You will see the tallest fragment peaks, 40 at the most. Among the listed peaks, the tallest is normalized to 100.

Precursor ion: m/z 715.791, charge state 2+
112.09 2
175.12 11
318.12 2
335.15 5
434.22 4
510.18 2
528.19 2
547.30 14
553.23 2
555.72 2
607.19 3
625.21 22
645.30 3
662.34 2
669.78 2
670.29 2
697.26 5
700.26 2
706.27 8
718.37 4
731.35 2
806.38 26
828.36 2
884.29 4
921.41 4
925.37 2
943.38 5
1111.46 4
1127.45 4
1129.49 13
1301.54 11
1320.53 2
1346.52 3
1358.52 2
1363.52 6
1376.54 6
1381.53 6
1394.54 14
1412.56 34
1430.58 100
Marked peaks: no assignments
Top hit: unknown
Measured neutral mass: 1429.567 Da

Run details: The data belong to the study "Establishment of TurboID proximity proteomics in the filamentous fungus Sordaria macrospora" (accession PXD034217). Origin (species): Sordaria macrospora. The protease here was trypsin. Instrument for these spectra: Q Exactive HF. Where isotope peaks gave a fragment's charge, it was converted to its singly charged m/z.